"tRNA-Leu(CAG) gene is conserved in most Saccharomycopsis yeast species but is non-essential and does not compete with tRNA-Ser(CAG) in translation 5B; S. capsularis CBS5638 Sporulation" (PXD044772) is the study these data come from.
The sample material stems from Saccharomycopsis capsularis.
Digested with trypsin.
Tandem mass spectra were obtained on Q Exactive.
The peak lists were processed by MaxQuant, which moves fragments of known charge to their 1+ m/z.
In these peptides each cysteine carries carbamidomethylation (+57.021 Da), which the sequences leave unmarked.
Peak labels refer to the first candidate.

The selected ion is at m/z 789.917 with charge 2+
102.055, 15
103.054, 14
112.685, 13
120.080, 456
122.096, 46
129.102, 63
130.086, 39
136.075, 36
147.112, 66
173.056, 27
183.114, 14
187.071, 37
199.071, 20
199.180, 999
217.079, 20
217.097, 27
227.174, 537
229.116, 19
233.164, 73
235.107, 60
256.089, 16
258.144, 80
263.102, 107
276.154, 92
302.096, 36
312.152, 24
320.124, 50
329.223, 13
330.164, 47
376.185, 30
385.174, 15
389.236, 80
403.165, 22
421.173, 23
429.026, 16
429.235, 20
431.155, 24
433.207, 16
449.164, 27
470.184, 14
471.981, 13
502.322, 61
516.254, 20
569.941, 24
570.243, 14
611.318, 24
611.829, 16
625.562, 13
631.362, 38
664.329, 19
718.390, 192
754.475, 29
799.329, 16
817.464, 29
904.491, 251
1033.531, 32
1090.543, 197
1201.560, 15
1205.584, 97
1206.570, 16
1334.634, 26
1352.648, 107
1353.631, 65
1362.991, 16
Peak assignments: 147.112 (y1 +K), 276.154 (y2 +E), 389.236 (y3 +I), 502.322 (y4 +L), 631.362 (y5 +E), 718.390 (y6 +S), 817.464 (y7 +V), 904.491 (y8 +S), 1033.531 (y9 +E), 1090.543 (y10 +G), 1205.584 (y11 +D), 1352.648 (y12 +F), 227.174 (b2 +IL), 129.102 (y1-H2O), 130.086 (y1-NH3), 258.144 (y2-H2O), 1334.634 (y12-H2O), 199.180 (a2), 173.056 (internal DG), 187.071 (internal GE), 199.071 (internal ES-H2O), 217.079 (internal ES), 235.107 (internal FD-CO), 263.102 (internal FD), 302.096 (internal DGE), 312.152 (internal SEL-H2O), 320.124 (internal FDG), 330.164 (internal SEL), 376.185 (internal LFD), 429.235 (internal VSEL), 433.207 (internal LFDG), 449.164 (internal FDGE), 102.055 (Imm-E), 120.080 (Imm-F)
Matches:
1. ILFDGESVSELIEK (confidence 0.99)
Modified residues: none; Calculated mass: 1577.8189 Da; Explained intensity: 85%; Cleavages seen: 12 of 13; Protein match: non-specific serine/threonine protein kinase (DASC09_013230, A0AAV5QGV4); Neutral mass: 1577.819 Da; Order not fixed by the main ion series: none